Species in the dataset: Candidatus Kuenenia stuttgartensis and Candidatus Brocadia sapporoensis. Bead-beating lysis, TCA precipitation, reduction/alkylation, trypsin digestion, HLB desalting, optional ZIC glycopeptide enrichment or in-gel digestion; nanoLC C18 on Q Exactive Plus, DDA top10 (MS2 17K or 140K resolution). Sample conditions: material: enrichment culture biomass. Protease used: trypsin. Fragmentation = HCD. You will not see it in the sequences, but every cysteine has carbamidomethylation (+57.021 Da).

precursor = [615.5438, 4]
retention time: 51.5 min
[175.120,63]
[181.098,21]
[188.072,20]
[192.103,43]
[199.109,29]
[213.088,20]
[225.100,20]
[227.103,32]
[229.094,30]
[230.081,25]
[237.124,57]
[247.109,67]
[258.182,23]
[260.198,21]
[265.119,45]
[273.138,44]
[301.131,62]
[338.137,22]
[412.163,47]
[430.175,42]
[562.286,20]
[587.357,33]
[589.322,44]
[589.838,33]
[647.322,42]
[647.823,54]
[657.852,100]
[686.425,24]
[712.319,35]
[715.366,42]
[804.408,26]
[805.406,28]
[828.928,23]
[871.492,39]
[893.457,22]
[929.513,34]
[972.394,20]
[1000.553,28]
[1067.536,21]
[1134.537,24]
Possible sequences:
1) HYEPM[Oxidation]ENLDHSIFIEQERR (prob. 90%)
PTMs: oxidation on M5
Molecular formula: C106H159N31O35S
Theoretical neutral mass: 2458.1336 Da
Precursor mass error: +5.1 ppm
Intensity explained: 34%
Source protein: Putative hydroxylamine oxidoreductase hao (hao_2, A0A2C9CG41)
Residues: 87-105
Measured neutral mass: 2458.146 Da
Order not fixed by the main ion series: H1-Y2, P4-M5, N7-L8, S11-R18
Annotation: 175.120 is y1, 273.138 is a2, 301.131 is b2, 412.163 is b3-H2O, 430.175 is b3, 589.322 is y9++, 657.852 is y10++, 715.366 is y11++, 828.928 is y13++, 893.457 is y14++